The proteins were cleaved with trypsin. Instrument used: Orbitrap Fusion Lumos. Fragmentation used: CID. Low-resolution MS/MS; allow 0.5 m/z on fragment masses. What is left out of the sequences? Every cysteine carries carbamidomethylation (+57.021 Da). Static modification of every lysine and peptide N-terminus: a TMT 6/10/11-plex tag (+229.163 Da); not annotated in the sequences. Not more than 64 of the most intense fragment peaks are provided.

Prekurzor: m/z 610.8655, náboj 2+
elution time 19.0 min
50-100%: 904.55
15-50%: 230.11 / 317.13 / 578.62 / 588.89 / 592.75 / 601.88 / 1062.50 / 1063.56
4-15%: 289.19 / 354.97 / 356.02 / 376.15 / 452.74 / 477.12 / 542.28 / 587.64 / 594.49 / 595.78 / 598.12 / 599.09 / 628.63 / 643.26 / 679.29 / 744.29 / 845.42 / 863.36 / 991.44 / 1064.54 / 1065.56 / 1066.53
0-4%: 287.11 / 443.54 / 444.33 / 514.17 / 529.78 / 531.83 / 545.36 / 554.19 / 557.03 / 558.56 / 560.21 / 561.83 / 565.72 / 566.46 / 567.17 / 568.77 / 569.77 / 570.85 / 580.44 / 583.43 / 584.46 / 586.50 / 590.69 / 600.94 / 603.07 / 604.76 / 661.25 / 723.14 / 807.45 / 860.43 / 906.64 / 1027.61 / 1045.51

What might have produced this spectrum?
1. SPQTTTK - confident

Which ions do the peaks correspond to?
289.19 a1
317.13 b1
376.15 y1
452.74 y6^2
477.12 y2
514.17 a3
542.28 b3
560.21 y3-H2O
601.88 parent-H2O^2
643.26 b4
661.25 y4-H2O
679.29 y4
744.29 b5
807.45 y5
845.42 b6
904.55 y6

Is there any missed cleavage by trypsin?
None.

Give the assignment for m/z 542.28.
The signal at m/z 542.28 is annotated b3: the first 3 residues (SPQ), charge 1+.

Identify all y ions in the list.
y1, y2, y4, y5 and y6.

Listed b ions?
b1, b3, b4, b5 and b6.